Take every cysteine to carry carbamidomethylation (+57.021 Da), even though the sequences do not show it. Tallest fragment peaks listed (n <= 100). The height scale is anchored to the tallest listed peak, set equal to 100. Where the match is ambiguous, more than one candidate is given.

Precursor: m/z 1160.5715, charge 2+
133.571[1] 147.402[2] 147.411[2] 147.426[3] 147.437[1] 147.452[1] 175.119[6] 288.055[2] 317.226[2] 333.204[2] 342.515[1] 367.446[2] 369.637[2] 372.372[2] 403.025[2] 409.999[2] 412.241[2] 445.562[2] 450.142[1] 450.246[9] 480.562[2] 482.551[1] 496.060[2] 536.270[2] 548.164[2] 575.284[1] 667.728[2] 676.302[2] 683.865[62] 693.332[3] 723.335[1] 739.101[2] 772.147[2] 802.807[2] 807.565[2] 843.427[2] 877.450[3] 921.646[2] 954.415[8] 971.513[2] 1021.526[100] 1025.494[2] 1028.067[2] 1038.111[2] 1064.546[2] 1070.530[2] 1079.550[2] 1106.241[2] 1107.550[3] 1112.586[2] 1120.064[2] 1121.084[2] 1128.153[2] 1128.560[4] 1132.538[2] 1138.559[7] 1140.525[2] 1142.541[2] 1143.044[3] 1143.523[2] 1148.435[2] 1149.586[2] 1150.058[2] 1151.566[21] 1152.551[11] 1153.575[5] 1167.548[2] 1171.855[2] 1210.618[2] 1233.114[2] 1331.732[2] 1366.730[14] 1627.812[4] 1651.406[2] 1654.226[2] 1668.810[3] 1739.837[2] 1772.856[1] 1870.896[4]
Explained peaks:
  175.119 y1
  450.246 y3
  676.302 y6-NH3
  683.865 y12(2+)
  693.332 y6
  843.427 y15(2+)
  877.450 y8
  954.415 b9
  1021.526 y19(2+)
  1070.530 y20-NH3(2+)
  1151.566 prec-H2O(2+)
  1167.548 b11
  1366.730 y12
  1627.812 b15
  1668.810 y15-NH3
  1739.837 y16-NH3
  1870.896 b18
Peptide call: YDTALAGFDGRLYAIGGEFQR, very likely, 90%
Chemical formula: C105H154N28O32
Precursor error: +0.0 ppm
Bonds covered: 8 of 20
Neutral mass: 2319.128 Da
Residues the ladder does not order: Y1-D2, T3-A6, G7-D9, G10-R11, L12-Y13, A14-I15, G16-E18, F19-Q20

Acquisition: Recorded for this sample: run type: standard. Ions fragmented via HCD. No biological sample was used; the peptides were synthesised.